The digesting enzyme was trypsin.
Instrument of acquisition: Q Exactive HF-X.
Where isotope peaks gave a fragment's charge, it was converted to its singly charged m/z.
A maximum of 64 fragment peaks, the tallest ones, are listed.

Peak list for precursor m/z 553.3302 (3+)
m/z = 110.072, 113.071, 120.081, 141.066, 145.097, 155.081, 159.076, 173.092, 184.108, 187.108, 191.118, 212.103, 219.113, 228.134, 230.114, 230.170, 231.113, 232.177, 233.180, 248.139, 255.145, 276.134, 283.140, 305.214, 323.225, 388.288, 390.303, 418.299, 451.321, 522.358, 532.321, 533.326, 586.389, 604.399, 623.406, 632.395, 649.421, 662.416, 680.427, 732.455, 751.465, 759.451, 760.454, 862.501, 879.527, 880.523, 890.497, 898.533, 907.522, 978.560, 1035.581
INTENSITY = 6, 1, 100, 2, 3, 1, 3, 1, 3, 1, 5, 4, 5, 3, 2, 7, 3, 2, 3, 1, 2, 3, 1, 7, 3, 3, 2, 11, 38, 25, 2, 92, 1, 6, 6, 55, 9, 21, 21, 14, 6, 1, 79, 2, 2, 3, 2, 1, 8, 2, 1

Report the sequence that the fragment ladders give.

The precursor is at m/z 553.3302, its charge is 3+, and its neutral mass is 1656.969 Da.

y series, C-terminal residue first, counted from water plus a proton (19.018):
y1 451.321: +432.303 = K(+304.21)
y2 522.358: +71.037 = A
y3 623.406: +101.048 = T
y4 680.427: +57.021 = G
y5 751.465: +71.038 = A
y6 898.533: +147.068 = F
From the final y ion to the whole peptide (MH+): 759.44 = an unassigned stretch

b series, N-terminal residue first, counted from a proton (1.007):
b1 418.299: +417.292 = L/I with the terminal +304.21
b2 533.326: +115.027 = D
b3 632.395: +99.069 = V
b4 760.454: +128.059 = Q
b5 907.522: +147.068 = F
b6 978.560: +71.038 = A
b7 1035.581: +57.021 = G
(MH+ - H2O) less the final b ion: 604.38 = an unassigned stretch

The peptide [+304.2071]-LDVQFAGTAK[+304.2071] is the match, with a theoretical mass of 1656.970 Da. These steps cannot tell L from I.

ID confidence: 99%
Fragment matches: {"Imm-F": 120.081, "int GT-H2O": 141.066, "int TA-CO": 145.097, "int TA-H2O": 155.081, "int GT": 159.076, "int TA": 173.092, "int FA-CO": 191.118, "int AGT-H2O": 212.103, "int FA": 219.113, "int VQ": 228.134, "int AGT": 230.114, "int QF-CO": 248.139, "int QF": 276.134, "cleaved tag": 305.214, "a1": 390.303, "b1": 418.299, "y1": 451.321, "y2": 522.358, "b2": 533.326, "a3": 604.399, "y3": 623.406, "b3": 632.395, "y4-H2O": 662.416, "y4": 680.427, "a4": 732.455, "y5": 751.465, "b4": 760.454, "a5": 879.527, "y6-H2O": 880.523, "b5-NH3": 890.497, "y6": 898.533, "b5": 907.522, "b6": 978.560, "b7": 1035.581}